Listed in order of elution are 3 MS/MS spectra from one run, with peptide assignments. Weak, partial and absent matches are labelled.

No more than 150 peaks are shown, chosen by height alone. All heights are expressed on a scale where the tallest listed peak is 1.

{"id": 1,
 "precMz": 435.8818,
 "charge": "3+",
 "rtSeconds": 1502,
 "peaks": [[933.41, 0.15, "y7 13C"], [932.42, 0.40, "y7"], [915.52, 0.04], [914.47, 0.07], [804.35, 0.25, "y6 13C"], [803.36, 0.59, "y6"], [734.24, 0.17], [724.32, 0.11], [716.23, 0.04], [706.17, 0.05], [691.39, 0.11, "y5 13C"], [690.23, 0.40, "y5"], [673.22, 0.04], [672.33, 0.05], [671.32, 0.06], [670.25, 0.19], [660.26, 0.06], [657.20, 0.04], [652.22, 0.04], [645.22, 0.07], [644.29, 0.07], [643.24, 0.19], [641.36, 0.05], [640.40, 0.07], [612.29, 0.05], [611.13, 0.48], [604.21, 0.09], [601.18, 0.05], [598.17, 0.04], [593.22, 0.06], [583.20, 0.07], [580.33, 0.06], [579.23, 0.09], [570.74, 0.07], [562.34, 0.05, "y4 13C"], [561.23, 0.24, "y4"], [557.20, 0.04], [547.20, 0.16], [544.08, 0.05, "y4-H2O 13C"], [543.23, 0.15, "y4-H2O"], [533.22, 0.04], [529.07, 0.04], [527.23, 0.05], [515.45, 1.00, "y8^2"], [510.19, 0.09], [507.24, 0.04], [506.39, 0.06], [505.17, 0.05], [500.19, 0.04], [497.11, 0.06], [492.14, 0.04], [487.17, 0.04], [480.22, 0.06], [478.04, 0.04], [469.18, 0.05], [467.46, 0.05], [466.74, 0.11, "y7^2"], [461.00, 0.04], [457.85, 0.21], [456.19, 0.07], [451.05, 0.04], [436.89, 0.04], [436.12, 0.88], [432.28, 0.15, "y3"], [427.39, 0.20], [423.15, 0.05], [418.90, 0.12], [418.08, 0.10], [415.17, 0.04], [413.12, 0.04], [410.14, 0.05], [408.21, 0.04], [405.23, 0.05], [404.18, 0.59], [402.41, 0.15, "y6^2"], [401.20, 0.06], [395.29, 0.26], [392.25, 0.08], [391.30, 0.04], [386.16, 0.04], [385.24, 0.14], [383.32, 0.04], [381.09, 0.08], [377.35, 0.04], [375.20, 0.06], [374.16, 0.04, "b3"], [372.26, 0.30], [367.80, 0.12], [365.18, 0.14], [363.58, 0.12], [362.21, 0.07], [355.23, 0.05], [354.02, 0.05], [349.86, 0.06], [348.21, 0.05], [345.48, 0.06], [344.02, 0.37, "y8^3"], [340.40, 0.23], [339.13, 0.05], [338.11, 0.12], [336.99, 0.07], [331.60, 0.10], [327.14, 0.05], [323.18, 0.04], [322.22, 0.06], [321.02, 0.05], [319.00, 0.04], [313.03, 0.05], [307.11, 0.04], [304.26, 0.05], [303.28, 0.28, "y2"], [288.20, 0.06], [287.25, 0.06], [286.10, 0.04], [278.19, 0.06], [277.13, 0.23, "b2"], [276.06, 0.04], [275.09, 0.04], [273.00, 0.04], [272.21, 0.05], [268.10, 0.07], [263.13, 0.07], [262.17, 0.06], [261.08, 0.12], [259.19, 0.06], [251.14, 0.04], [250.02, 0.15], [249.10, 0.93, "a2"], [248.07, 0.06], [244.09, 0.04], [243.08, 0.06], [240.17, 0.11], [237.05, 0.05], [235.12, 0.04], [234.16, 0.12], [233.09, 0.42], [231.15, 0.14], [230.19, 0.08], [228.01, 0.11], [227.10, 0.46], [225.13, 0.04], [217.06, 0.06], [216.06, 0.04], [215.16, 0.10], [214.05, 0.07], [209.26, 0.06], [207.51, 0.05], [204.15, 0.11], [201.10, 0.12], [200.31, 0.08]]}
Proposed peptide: FEPELEEEKR
Confidence: 90%
Modified residues: none; Protein match: Glycerol kinase (glpK, P18157); Taxon: Bacillus subtilis; Residues the ladder does not order: F1-E2, K9-R10

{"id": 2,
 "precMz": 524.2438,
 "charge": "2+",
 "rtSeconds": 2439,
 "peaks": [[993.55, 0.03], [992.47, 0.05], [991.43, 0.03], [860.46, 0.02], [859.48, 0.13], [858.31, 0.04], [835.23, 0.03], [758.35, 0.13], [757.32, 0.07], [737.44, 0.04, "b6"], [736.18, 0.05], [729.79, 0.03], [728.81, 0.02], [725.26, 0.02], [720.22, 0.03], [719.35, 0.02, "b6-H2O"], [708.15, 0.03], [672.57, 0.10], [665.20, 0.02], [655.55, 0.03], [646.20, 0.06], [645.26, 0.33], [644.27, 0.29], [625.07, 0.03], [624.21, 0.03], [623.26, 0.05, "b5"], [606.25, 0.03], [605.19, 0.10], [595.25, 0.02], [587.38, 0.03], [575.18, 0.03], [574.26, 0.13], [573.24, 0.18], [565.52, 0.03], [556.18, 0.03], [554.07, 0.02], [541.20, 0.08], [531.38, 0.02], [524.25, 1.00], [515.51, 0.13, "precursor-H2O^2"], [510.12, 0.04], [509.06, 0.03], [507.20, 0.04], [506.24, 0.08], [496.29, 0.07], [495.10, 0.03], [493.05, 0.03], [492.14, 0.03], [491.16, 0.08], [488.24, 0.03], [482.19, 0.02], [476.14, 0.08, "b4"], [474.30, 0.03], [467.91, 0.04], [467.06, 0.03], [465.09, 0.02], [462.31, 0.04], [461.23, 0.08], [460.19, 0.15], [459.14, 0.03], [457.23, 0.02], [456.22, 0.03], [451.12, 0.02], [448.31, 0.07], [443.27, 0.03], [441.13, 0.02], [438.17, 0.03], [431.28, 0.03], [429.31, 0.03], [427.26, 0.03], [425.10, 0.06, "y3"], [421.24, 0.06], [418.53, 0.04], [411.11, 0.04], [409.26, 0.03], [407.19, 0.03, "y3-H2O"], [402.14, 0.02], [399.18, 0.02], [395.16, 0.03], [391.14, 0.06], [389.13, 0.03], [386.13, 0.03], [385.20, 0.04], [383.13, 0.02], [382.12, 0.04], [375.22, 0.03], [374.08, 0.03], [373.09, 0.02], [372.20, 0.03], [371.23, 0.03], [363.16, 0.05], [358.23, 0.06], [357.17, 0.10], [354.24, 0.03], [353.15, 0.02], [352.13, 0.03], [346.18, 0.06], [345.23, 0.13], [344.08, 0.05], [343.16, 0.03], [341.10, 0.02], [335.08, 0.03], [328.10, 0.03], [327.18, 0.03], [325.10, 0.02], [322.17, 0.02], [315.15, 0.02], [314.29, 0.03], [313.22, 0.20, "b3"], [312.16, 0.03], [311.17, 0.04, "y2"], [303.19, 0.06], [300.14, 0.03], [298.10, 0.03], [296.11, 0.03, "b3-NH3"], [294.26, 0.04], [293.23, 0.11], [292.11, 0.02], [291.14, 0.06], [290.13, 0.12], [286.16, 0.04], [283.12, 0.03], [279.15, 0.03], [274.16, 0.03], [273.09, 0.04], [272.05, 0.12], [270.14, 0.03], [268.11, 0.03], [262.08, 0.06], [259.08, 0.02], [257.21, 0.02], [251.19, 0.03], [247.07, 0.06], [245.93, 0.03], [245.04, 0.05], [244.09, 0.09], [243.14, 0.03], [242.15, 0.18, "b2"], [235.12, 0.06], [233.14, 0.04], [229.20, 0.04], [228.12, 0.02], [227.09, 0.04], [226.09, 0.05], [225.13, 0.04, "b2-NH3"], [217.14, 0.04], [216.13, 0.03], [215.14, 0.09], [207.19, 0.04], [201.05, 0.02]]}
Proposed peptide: IQAYFNEY
Confidence: 60%

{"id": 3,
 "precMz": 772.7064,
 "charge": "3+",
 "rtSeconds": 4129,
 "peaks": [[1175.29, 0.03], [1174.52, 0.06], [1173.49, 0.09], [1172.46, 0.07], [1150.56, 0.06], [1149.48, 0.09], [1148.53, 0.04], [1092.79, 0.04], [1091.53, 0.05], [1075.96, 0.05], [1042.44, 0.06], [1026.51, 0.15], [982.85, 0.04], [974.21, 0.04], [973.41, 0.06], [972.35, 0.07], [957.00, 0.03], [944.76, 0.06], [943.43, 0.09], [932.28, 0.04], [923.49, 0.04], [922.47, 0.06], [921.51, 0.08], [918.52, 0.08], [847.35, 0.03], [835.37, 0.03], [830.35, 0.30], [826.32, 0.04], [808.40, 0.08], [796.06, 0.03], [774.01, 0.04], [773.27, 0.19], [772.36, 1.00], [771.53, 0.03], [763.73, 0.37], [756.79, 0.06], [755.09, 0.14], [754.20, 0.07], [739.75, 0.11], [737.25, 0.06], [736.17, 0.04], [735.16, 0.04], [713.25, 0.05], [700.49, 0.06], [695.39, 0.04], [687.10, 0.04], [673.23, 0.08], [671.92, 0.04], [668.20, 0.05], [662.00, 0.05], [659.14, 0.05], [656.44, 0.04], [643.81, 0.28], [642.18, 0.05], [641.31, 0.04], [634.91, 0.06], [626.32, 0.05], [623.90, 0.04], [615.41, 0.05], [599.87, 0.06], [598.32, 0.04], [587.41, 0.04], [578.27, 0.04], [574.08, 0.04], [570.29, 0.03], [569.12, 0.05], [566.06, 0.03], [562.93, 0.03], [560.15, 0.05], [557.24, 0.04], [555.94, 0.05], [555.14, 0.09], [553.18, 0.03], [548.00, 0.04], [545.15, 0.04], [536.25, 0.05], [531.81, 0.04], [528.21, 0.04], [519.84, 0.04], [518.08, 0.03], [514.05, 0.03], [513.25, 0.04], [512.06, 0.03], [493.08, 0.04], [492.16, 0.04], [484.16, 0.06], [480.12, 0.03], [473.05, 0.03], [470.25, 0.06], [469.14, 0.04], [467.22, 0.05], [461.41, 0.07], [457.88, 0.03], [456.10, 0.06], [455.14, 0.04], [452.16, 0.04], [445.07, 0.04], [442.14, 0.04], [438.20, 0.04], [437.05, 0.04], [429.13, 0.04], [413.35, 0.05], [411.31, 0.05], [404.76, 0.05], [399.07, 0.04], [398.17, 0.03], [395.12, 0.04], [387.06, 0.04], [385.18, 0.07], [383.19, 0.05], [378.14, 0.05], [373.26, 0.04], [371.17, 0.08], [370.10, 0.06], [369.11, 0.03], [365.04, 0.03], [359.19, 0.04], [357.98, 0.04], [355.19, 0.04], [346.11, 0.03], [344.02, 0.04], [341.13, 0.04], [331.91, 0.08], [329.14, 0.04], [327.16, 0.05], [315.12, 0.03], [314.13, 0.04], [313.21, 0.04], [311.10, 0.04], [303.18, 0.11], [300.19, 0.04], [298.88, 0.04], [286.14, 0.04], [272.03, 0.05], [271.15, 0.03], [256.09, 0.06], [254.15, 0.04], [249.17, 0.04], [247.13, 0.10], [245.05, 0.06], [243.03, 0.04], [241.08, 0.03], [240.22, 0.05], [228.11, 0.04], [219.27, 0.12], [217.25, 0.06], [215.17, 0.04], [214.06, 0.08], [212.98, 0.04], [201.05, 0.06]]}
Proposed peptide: no peptide assigned

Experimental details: Species of origin: Bacillus subtilis subsp. subtilis NCIB 3610 = ATCC 6051 = DSM 10. Sample details: strain: NCIB 3610; material: pellicle biofilm cells; time: 32 h. The proteins underwent trypsin digestion. Fragment ions were generated by HCD. Fragments were measured at unit resolution, so match them within 0.5 m/z.